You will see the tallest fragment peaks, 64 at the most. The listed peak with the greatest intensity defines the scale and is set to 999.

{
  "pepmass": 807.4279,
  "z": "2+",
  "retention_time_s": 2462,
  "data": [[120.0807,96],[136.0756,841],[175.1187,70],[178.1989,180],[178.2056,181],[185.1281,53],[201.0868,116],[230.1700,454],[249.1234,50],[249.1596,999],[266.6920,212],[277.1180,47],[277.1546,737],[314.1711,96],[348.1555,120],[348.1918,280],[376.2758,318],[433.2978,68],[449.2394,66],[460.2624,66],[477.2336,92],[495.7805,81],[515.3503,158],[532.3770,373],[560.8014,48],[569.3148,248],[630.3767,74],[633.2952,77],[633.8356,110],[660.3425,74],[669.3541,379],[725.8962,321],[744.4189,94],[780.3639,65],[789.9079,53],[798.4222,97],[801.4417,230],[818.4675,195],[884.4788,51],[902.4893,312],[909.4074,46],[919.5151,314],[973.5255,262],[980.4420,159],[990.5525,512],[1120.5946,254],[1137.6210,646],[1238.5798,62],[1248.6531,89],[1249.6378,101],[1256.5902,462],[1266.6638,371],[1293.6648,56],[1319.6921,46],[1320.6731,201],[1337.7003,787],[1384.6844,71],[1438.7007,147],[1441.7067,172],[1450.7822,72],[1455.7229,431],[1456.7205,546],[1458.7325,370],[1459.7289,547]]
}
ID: YLAEFATGNDRK[TMT6plex] - 99%
Modifications: a TMT 6/10/11-plex tag on K12; Monoisotopic mass: 1612.8412 Da; Precursor mass error: +0.0 ppm; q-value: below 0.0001; From protein: 14-3-3 protein epsilon (Ywhae, P62259); Residues: 131-142; Protein's organism: Mus musculus; Observed mass: 1612.841 Da; Order taken from the database: G8-D10
Fragment assignments:
- 120.0807: imm. F
- 136.0756: imm. Y
- 185.1281: internal LA
- 201.0868: internal AE
- 230.1700: intact tag
- 249.1234: internal EF-CO
- 249.1596: a2+
- 277.1180: internal EF
- 277.1546: b2+
- 314.1711: internal LAE
- 348.1555: internal AEF
- 348.1918: b3+
- 376.2758: y1+
- 449.2394: a4+
- 460.2624: y6++
- 477.2336: b4+
- 495.7805: y7++
- 515.3503: y2-NH3+
- 532.3770: y2+
- 560.8014: y8-NH3++
- 569.3148: y8++
- 630.3767: y3-NH3+
- 633.8356: y9++
- 660.3425: y10-H2O++
- 669.3541: y10++
- 725.8962: y11++
- 744.4189: y4-NH3+
- 798.4222: precursor-H2O++
- 801.4417: y5-NH3+
- 818.4675: y5+
- 902.4893: y6-NH3+
- 919.5151: y6+
- 973.5255: y7-NH3+
- 990.5525: y7+
- 1120.5946: y8-NH3+
- 1137.6210: y8+
- 1238.5798: b11+
- 1248.6531: y9-H2O+
- 1249.6378: y9-NH3+
- 1266.6638: y9+
- 1319.6921: y10-H2O+
- 1320.6731: y10-NH3+
- 1337.7003: y10+
- 1450.7822: y11+

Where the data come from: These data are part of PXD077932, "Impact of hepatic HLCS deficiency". Taxon: Mus musculus. Enzyme: trypsin. The mass spectrometer used was Orbitrap Fusion Lumos, with HCD as the fragmentation method.